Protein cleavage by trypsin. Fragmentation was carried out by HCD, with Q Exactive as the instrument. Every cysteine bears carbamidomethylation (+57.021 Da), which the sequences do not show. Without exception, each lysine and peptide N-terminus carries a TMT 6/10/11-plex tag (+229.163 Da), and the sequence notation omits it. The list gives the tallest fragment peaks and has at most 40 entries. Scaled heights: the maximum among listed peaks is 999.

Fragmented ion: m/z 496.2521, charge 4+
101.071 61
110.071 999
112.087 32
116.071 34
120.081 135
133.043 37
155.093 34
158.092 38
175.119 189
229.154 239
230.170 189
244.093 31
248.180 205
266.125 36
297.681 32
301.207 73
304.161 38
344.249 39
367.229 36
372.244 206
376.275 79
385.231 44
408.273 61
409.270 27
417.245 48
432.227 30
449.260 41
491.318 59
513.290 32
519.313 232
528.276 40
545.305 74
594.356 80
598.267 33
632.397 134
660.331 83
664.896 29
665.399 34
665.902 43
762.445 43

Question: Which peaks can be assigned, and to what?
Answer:
175.12	y1
304.16	y2
417.25	y3
545.31	y4
660.33	y5
301.21	b1
372.24	b2
519.31	b3
632.40	b4
385.23	b5^2
449.26	b6^2
513.29	b7^2
158.09	y1-NH3
528.28	y4-NH3
598.27	y9-H2O^2
344.25	a2
491.32	a3
244.09	int. DQ
266.13	int. HQ
101.07	imm Q
110.07	imm H
112.09	imm R-NH3
120.08	imm F
133.04	imm C(cam)
230.17	intact tag

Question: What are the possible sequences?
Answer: {"AAFLHQQCHDQLER": "99%"}

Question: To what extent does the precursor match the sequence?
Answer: The deviation from the calculated m/z of 496.2521 is +0.1 ppm.

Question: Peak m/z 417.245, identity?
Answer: The peak at m/z 417.245 comes from y3, that is, the last 3 residues (LER), charge 1+.